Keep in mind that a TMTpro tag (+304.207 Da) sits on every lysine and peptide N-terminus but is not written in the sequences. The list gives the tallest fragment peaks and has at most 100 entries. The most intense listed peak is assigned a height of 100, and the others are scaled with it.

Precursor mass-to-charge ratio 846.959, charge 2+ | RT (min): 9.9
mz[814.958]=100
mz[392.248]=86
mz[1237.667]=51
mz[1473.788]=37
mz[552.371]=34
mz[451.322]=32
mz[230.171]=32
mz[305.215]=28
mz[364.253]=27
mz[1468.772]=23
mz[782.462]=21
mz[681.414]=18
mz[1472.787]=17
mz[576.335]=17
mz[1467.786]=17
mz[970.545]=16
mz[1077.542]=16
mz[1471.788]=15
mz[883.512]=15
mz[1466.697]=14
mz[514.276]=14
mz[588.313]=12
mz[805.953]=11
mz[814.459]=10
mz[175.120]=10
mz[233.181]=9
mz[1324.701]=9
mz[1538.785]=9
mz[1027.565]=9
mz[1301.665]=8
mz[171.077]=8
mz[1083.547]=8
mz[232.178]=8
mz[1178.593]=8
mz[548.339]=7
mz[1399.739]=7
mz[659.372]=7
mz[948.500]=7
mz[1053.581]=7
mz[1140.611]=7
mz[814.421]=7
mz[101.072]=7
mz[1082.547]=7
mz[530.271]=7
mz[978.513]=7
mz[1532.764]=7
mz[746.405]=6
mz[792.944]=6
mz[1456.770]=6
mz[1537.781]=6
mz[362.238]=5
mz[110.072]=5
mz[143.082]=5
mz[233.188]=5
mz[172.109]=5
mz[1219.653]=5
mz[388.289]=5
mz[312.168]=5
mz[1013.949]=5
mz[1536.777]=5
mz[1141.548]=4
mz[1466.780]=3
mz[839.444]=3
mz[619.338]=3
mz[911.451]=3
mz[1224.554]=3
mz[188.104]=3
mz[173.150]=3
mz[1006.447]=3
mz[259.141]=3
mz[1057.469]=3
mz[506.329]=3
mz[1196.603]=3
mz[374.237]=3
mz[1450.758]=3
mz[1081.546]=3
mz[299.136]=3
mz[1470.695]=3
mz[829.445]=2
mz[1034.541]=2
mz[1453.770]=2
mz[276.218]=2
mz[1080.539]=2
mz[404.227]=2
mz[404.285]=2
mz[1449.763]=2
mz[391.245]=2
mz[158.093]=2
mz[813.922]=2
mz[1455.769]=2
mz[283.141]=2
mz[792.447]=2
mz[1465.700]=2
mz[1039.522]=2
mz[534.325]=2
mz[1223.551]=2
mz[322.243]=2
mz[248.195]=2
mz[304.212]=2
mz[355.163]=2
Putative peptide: SPSM(+15.99)STTETK, 0.99
Theoretical neutral mass: 1691.8897 Da | Explained intensity: 52% | Backbone bonds with an ion: 8 of 9 | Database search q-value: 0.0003 | Residues whose order the peaks leave open: P2-S3
Fragment matches: 305.215 -> intact tag | 364.253 -> a1 | 392.248 -> b1 | 451.322 -> y1 | 548.339 -> a3 | 552.371 -> y2 | 576.335 -> b3 | 659.372 -> b4-CH4SO | 681.414 -> y3 | 746.405 -> b5-CH4SO | 782.462 -> y4 | 814.958 -> prec-CH4SO++ | 883.512 -> y5 | 911.451 -> b6 | 948.500 -> b7-CH4SO | 970.545 -> y6 | 1053.581 -> y7-CH4SO | 1077.542 -> b8-CH4SO | 1140.611 -> y8-CH4SO | 1141.548 -> b8 | 1178.593 -> b9-CH4SO | 1237.667 -> y9-CH4SO | 1301.665 -> y9

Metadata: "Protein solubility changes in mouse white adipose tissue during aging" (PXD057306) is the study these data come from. The sample is from Mus musculus. Proteins were subjected to digestion with trypsin. The fragmentation method was HCD, and the measurements were made on Q Exactive HF.